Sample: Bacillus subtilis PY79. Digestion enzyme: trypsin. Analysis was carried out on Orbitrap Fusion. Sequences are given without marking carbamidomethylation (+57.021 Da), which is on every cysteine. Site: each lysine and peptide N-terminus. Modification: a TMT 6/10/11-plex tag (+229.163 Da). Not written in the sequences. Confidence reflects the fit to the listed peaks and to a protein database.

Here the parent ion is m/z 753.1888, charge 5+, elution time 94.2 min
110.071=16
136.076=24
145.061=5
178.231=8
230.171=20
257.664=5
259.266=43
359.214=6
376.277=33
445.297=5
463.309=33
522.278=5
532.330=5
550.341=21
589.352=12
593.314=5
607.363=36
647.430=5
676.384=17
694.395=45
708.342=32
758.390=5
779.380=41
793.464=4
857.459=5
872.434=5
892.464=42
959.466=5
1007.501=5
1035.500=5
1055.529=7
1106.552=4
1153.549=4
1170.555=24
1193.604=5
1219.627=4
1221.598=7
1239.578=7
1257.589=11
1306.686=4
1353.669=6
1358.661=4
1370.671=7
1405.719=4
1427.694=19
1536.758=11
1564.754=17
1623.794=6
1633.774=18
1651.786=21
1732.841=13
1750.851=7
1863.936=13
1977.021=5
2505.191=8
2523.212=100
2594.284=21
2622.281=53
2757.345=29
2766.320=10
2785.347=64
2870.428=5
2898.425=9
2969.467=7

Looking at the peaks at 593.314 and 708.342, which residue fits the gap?
The residue mass of aspartate (D) is 115.027, which matches the gap of 115.028.

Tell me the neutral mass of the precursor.
3760.908 Da, found by subtracting 1.00728 from the m/z and multiplying the difference by 5.

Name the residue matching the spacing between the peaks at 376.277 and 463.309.
The spacing comes out at 87.032. That corresponds to serine (S), residue mass 87.032.

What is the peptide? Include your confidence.
EYADALYDSLGHSVLICDRDVYIAVSGSSK
Confidence: confident

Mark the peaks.
H immonium (110.07), Y immonium (136.08), internal SG (145.06), tag ion (230.17), b1 (359.21), y1 (376.28), y2-18 (445.30), y2 (463.31), b2 (522.28), y3-18 (532.33), y3 (550.34), y4-18 (589.35), b3 (593.31), y4 (607.36), y5-18 (676.38), y5 (694.40), b4 (708.34), b5 (779.38), y6 (793.46), b6 (892.46), b7 (1055.53), b8 (1170.56), b9-18 (1239.58), b9 (1257.59), b10 (1370.67), b11 (1427.69), a12 (1536.76), b12 (1564.75), a13 (1623.79), b13-18 (1633.77), b13 (1651.79), b14-18 (1732.84), b14 (1750.85), b15 (1863.94), b16 (1977.02), b20-18 (2505.19), b20 (2523.21), a21 (2594.28), b21 (2622.28), a22 (2757.35), b22 (2785.35), a23 (2870.43), b23 (2898.43), b24 (2969.47)

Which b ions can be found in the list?
b1, b2, b3, b4, b5, b6, b7, b8, b9, b10, b11, b12, b13, b14, b15, b16, b20, b21, b22, b23 and b24.

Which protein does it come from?
Stage V sporulation protein T (spoVT, P37554), residues 61 to 90.

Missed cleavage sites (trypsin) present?
1 missed, following R19.